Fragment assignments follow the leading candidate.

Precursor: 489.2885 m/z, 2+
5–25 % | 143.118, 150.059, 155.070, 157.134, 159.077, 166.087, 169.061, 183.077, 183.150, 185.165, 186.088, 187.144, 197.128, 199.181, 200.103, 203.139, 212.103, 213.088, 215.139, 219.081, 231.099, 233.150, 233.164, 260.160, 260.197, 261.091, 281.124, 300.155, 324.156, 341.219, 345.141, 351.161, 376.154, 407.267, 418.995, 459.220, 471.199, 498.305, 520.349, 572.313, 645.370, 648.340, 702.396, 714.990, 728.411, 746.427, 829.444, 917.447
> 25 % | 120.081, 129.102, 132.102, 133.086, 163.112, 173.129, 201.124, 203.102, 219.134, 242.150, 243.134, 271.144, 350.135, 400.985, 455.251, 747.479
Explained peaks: {"y1+": 132.10, "y2+": 260.20, "y3+": 407.27, "y4+": 520.35, "y6+": 747.48, "b2+": 231.10, "b3+": 345.14, "b2-H2O+": 213.09, "b7-NH3+": 829.44, "a2+": 203.10, "NIL internal": 341.22, "imm F": 120.08}
Call: TENILFKL, 99%
Molecular formula: C46H76N10O13
Explained intensity: 25%
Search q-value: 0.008
From protein: Interleukin-33 (IL33, O95760)
Protein positions: 260-267
Taxon: Homo sapiens
Neutral mass: 976.562 Da
Order not fixed by the main ion series: T1-E2

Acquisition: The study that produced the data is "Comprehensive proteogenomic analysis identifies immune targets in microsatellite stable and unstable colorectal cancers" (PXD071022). The sample comes from Homo sapiens. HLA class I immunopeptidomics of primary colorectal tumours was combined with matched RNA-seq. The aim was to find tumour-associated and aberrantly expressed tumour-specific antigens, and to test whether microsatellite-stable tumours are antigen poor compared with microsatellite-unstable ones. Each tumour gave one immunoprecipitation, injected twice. Sample conditions: material: primary tumor tissue (colon); clinical group: colorectal adenocarcinoma; extract: HLA class I peptides (W6/32 immunoprecipitation). The analysis was done without digesting the sample with a protease. Analysis was carried out on Orbitrap Ascend.